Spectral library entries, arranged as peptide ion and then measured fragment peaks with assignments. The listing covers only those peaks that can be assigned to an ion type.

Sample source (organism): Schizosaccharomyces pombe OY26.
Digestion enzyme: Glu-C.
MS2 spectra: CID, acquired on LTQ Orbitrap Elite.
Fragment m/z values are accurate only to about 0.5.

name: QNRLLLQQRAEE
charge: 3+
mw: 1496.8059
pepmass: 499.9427
Mz: [147.88, 369.87, 380.83, 437.21, 504.19, 512.34, 576.18, 608.33, 609.46, 611.33, 625.41, 626.46, 632.30, 633.29, 676.02, 738.39, 760.33, 761.38]
y: [8, 13, 9, 12, 13, 8, 12, 49, 16, 18, 27, 10, 60, 19, 100, 9, 30, 13]
ann: ["y_1", "b_6++", "y_6++", "y_7++", "y_4", "b_4", "b_9++", "b_5-NH3", "b_5-NH3 13C", "b_10++", "b_5", "b_5 13C", "y_5", "y_5 13C", "b_11++", "b_6", "y_6", "y_6 13C"]
Reliability: 99%

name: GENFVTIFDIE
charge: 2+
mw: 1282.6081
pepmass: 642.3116
Mz: [261.18, 301.09, 376.14, 420.23, 448.18, 519.27, 523.22, 524.04, 529.26, 530.20, 547.23, 548.11, 737.36, 738.29, 743.36, 761.38, 762.43, 836.38, 890.38, 891.37, 908.45, 909.56, 1023.48, 1136.47]
y: [5, 2, 19, 2, 7, 6, 48, 2, 3, 20, 60, 3, 100, 4, 18, 35, 3, 8, 3, 4, 19, 1, 3, 7]
ann: ["y_2", "b_3", "y_3", "a_4", "b_4", "a_5", "y_4", "y_4 13C", "b_5-H2O", "b_5-NH3", "b_5", "b_5 13C", "y_6", "y_6 13C", "b_7-H2O", "b_7", "b_7 13C", "y_7", "b_8-H2O", "b_8-NH3", "b_8", "b_8 13C", "b_9", "b_10"]
Reliability: 99%